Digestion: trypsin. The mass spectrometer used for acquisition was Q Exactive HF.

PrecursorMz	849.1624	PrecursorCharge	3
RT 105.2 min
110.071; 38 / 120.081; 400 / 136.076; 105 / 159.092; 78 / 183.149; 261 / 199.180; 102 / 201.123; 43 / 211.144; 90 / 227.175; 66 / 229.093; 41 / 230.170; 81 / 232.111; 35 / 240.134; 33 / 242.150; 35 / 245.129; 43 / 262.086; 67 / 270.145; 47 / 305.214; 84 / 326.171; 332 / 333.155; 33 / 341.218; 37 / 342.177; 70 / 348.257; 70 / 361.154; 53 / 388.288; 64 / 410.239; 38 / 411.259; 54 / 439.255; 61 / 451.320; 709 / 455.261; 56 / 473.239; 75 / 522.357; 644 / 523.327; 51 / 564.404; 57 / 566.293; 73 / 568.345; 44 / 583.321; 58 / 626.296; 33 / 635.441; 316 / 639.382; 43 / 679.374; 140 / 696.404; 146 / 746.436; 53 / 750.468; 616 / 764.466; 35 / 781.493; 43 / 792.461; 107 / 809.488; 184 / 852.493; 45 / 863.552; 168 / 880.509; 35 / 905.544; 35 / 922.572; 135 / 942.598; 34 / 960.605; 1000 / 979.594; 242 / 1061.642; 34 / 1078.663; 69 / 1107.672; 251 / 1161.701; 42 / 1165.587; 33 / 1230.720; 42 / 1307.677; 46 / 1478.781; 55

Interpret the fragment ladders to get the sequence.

Precursor m/z 849.1624 at 3+ works out to 2544.465 Da neutral mass.

Stepping through the y ions from the C-terminus, beginning from water plus a proton (19.018):
y1 451.320: +432.302 = K(+304.21)
y2 522.357: +71.037 = A
y3 635.441: +113.084 = L/I
y4 750.468: +115.027 = D
y5 863.552: +113.084 = L/I
y6 960.605: +97.053 = P
y7 1107.672: +147.067 = F
Gap from the last y ion to MH+: 1437.80 = a gap that this step does not resolve

b-ion series, N-terminus onward, starting at 1.007 (a proton):
b2 227.175: +226.168 = tentatively L/I + L/I
b3 341.218: +114.043 = N
b? 455.261: +114.043 = tentatively N, or G + G
b? 568.345: +113.084 = L/I
b? 639.382: +71.037 = A
b? 696.404: +57.022 = G
b? 809.488: +113.084 = L/I
b? 922.572: +113.084 = L/I
b? 979.594: +57.022 = G
b? 1078.663: +99.069 = V

Between the cleavages of b 1078.663 and y 1107.672, by the precursor mass: 360.14 = a gap that this step does not resolve

So far the sequence reads <gap 226.168>N<gap 114.043>LAGLLGV<gap 360.14>FPLDLAK[TMTpro], with masses in place of the unread parts. Any L could be I.

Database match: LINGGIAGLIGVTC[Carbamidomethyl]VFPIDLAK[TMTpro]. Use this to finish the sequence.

226.168 = LI (calculated 226.168)
114.043 = GG (calculated 114.043)
360.14 = TC[Carbamidomethyl]V (calculated 360.147)
The whole peptide comes to 2544.467 Da, against 2544.465 measured.

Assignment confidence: firm
Fragment matches:
120.081: immonium F
183.149: PI-CO internal
199.180: a2
201.123: VT internal
211.144: PI internal
227.175: b2
229.093: NGG internal
242.150: GIA internal
245.129: FP internal
262.086: TC[Carbamidomethyl] internal
305.214: tag ion
326.171: PID internal
341.218: b3
342.177: INGG internal
361.154: VTC[Carbamidomethyl] internal
439.255: PIDL internal
451.320: y1
455.261: b5
473.239: FPID internal
522.357: y2
568.345: b6
635.441: y3
639.382: b7
679.374: b8-NH3
696.404: b8
750.468: y4
781.493: a9
792.461: b9-NH3
809.488: b9
863.552: y5
905.544: b10-NH3
922.572: b10
942.598: y6-H2O
960.605: y6
979.594: b11
1061.642: b12-NH3
1078.663: b12
1107.672: y7
1161.701: b13-H2O